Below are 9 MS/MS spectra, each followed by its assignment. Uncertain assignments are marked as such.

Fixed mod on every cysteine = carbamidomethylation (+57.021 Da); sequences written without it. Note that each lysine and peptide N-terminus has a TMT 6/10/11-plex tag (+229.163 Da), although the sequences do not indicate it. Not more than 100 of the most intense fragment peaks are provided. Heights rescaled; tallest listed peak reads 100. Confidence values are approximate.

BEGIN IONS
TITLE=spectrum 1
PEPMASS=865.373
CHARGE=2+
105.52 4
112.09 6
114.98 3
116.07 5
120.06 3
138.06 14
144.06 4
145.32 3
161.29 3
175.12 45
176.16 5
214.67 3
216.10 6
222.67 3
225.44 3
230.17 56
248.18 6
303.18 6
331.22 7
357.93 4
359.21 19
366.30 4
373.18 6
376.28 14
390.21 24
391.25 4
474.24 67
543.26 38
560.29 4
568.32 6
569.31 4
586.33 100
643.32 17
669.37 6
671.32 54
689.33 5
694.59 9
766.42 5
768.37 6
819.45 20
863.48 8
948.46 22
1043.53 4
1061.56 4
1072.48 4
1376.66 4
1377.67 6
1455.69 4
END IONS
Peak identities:
- 175.12: y1 +R
- 303.18: y2 +Q
- 390.21: y3 +S
- 586.33: y5 +PV
- 359.21: b1 +E
- 474.24: b2 +D
- 373.18: y3-NH3
- 568.32: y5-H2O
- 569.31: y5-NH3
- 669.37: y6-H3PO4
- 766.42: y7-H3PO4
- 863.48: y8-H3PO4
- 1072.48: y9-NH3
- 543.26: b3-H3PO4
- 671.32: b4-H3PO4
- 768.37: b5-H3PO4
- 331.22: a1
- 216.10: SQ internal
- 112.09: immonium R-NH3
- 230.17: intact tag
Match: EDS(+79.97)QPPT(+79.97)PVSQR (secure)
Modifications: phosphorylation on S3 and phosphorylation on T7
Protein's organism: Homo sapiens
Stretches of unproven order: S3-T7, P8-V9

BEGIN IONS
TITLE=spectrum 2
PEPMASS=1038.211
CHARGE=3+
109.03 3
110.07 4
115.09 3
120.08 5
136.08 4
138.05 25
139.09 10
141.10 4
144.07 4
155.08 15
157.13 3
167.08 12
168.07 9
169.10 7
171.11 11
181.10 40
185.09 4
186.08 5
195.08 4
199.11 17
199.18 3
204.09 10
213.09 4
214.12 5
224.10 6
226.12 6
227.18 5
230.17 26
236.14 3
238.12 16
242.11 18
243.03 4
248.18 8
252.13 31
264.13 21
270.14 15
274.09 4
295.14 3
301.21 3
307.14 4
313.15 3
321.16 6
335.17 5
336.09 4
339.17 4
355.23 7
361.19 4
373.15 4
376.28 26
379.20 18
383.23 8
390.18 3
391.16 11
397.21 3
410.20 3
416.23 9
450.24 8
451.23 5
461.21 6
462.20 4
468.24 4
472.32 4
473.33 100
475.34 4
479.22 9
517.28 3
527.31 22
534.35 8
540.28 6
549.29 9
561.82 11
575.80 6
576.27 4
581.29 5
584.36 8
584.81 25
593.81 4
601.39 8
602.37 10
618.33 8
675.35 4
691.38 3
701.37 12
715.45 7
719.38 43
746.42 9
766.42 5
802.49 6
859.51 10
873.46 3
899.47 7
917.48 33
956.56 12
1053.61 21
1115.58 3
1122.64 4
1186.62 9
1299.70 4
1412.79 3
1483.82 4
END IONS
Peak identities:
- 376.28: y1 +K
- 473.33: y2 +P
- 602.37: y3 +E
- 715.45: y4 +L
- 802.49: y5 +S
- 859.51: y6 +G
- 956.56: y7 +P
- 1053.61: y8 +P
- 527.31: y8 2+
- 301.21: b1 +A
- 416.23: b2 +D
- 517.28: b3 +T
- 618.33: b4 +T
- 719.38: b5 +T
- 917.48: b7 +PT
- 1115.58: b9 +PT
- 1186.62: b10 +A
- 1299.70: b11 +I
- 1412.79: b12 +L
- 1483.82: b13 +A
- 584.36: y3-H2O
- 1122.64: y9-H3PO4
- 561.82: y9-H3PO4 2+
- 766.42: y14-H3PO4 2+
- 701.37: b5-H2O
- 899.47: b7-H2O
- 691.38: a5
- 224.10: PGS-H2O internal
- 226.12: APG internal
- 242.11: PGS internal
- 252.13: PPG internal
- 270.14: PTA internal
- 313.15: APGS internal
- 336.09: PAS(+79.97) internal
- 339.17: PGSP internal
- 383.23: PTAI internal
- 397.21: TPTP internal
- 410.20: PGSPA internal
- 468.24: PTPTA internal
- 581.29: PPGSLE internal
- 230.17: intact tag
Match: ADTTTPTPTAILAPGSPAS(+79.97)PPGSLEPK (probable); ADTTTPTPTAILAPGS(+79.97)PASPPGSLEPK (outside chance)
The peaks do not settle the modification site.
Modifications: phosphorylation on S19
Protein's organism: Homo sapiens
Stretches of unproven order: P6-T7, P8-T9, P14-S19

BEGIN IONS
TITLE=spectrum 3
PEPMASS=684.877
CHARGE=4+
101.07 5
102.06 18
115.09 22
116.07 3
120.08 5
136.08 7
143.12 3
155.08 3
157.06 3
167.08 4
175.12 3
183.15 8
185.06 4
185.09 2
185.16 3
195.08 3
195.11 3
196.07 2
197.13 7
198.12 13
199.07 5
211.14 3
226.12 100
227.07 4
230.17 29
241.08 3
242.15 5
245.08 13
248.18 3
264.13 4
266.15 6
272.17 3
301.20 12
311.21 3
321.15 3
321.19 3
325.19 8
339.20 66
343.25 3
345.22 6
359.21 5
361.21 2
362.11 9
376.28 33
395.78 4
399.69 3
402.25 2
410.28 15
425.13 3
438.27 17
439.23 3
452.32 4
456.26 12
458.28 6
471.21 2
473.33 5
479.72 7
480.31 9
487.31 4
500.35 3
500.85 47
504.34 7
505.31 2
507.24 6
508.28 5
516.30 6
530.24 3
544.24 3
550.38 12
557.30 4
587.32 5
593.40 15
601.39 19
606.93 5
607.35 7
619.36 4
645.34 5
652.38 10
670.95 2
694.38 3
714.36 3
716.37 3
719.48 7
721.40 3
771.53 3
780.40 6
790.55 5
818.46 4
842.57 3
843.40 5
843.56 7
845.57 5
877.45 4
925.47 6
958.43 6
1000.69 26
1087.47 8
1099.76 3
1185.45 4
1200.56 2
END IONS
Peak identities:
- 376.28: y1 +K
- 790.55: y3 +GK
- 395.78: y3 2+
- 452.32: y4 2+ +I
- 1000.69: y5 +P
- 500.85: y5 2+
- 1099.76: y6 +V
- 550.38: y6 2+
- 606.93: y7 2+ +L
- 670.95: y8 2+ +Q
- 719.48: y9 2+ +P
- 402.25: b2 +AT
- 516.30: b3 +N
- 645.34: b4 +E
- 1185.45: b8
- 714.36: b5-H3PO4
- 843.40: b6-H3PO4
- 958.43: b7-H3PO4
- 1087.47: b8-H3PO4
- 1200.56: b9-H3PO4
- 339.20: IPQ internal
- 438.27: PQLV internal
- 101.07: immonium Q
- 102.06: immonium E
- 230.17: intact tag
Match: ATNES(+79.97)EDEIPQLVPIGKK selected as M+1 (secure)
Modifications: phosphorylation on S5
Protein's organism: Homo sapiens
Stretches of unproven order: A1-T2, S5-E8, G16-K17

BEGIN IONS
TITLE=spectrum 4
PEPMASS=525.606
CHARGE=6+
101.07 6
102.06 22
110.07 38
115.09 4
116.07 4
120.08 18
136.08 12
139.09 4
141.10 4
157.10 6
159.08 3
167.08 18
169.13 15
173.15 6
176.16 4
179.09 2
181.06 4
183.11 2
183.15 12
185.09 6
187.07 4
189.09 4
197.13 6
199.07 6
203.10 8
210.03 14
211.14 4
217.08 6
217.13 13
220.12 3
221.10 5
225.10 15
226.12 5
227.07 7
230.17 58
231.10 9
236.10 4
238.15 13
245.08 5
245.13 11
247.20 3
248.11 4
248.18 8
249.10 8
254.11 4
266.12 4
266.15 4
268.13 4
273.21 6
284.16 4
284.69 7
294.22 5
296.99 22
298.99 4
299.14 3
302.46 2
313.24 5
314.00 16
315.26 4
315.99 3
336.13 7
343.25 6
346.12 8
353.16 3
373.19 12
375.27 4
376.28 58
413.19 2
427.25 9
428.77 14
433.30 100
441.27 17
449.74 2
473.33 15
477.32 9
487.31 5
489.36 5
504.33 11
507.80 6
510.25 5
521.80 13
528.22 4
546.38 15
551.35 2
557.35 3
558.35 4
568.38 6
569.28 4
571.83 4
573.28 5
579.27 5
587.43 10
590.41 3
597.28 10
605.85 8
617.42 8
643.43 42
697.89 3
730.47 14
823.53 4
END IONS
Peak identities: nothing assigned
Match: no reliable match

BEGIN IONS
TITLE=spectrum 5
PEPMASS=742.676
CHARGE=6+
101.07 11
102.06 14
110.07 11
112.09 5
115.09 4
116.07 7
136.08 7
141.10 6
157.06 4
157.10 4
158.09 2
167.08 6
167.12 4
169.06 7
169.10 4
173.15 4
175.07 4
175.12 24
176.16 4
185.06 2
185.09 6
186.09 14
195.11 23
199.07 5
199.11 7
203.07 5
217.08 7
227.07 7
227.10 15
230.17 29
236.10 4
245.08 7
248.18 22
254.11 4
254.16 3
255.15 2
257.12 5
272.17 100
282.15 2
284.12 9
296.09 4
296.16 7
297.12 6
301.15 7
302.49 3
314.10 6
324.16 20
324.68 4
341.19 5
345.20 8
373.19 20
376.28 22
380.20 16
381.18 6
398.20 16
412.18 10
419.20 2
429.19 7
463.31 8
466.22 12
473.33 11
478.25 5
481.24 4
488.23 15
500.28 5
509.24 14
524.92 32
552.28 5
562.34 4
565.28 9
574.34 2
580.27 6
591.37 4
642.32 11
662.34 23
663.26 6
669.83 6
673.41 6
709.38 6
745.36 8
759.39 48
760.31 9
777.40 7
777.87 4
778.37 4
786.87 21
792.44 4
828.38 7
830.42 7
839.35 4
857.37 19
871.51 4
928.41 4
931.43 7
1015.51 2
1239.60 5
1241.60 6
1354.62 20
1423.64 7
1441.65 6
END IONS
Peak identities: nothing assigned
Match: no reliable match

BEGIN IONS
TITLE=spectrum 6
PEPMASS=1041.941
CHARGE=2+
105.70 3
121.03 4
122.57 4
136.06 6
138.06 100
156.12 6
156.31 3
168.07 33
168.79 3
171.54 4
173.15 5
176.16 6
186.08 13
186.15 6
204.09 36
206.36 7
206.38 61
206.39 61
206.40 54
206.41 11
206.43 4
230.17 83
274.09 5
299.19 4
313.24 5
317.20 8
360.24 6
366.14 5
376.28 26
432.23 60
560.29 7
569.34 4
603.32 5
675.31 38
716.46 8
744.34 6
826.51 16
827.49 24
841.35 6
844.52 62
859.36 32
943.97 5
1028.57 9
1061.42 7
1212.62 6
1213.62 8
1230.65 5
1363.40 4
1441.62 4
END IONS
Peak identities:
- 376.28: y1 +K
- 716.46: y4 +PSR
- 844.52: y5 +Q
- 317.20: b1 +S
- 432.23: b2 +D
- 560.29: b3 +Q
- 675.31: b4 +D
- 826.51: y5-H2O
- 827.49: y5-NH3
- 1028.57: y7-H3PO4
- 744.34: b5-H3PO4
- 859.36: b6-H3PO4
- 230.17: intact tag
Match: SDQDS(+79.97)DS(+79.97)DQPSRK (secure)
Modifications: phosphorylation on S5 and phosphorylation on S7
Protein's organism: Homo sapiens
Stretches of unproven order: S5-D8, P10-R12

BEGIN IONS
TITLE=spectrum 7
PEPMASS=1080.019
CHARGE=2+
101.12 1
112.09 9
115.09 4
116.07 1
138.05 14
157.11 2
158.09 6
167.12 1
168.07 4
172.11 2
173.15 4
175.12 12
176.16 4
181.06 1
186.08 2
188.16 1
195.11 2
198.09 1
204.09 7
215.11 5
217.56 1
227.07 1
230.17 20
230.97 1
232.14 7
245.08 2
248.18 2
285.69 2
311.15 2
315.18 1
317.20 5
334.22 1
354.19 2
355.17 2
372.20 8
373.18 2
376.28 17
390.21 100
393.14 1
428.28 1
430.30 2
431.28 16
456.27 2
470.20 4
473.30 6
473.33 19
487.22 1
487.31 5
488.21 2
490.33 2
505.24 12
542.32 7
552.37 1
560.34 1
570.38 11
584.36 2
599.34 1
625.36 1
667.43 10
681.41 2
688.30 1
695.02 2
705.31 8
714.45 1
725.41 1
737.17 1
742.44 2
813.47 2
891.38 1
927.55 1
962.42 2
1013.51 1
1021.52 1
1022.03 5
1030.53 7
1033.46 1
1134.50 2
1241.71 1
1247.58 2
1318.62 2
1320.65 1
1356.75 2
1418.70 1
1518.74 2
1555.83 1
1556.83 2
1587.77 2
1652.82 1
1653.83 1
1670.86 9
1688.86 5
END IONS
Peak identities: nothing assigned
Match: not identified

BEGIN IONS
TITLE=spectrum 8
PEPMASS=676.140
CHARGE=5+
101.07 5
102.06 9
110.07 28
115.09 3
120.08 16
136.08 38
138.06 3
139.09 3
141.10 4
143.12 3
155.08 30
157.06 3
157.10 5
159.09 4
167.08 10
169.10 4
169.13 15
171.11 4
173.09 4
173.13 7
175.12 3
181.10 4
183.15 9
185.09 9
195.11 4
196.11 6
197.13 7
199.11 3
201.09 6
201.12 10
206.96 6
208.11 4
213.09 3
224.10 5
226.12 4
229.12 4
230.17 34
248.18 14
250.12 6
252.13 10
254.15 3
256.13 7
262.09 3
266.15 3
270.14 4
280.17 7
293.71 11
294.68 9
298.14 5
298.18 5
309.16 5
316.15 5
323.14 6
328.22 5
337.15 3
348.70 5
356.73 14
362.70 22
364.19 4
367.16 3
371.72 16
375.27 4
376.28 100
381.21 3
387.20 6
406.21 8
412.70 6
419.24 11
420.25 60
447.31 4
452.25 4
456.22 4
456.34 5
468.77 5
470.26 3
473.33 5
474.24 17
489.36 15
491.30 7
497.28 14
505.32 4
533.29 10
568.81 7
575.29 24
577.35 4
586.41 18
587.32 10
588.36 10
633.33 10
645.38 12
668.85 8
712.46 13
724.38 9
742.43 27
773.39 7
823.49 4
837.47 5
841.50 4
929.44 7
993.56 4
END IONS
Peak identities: nothing assigned
Match: none found

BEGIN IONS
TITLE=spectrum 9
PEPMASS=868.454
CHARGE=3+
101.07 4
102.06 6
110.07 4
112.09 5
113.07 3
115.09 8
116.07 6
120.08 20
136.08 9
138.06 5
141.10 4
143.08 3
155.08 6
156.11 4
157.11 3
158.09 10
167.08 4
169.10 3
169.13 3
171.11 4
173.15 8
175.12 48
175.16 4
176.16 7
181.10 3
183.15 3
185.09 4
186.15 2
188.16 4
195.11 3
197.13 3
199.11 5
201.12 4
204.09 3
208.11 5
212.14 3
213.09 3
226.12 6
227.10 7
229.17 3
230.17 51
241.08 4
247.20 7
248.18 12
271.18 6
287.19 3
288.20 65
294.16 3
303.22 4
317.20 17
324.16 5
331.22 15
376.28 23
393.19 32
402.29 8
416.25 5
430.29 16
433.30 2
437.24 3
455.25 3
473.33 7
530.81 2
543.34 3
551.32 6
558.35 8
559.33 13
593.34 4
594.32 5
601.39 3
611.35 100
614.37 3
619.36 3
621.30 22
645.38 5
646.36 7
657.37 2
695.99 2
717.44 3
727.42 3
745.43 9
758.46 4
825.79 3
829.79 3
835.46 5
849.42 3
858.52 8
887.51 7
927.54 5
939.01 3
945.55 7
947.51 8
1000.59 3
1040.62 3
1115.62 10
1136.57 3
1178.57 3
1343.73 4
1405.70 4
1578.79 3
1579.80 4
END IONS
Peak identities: nothing assigned
Match: not identified

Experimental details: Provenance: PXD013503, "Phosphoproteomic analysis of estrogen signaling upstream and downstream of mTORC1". The sample was obtained from Homo sapiens. Acquisition was done on Q Exactive.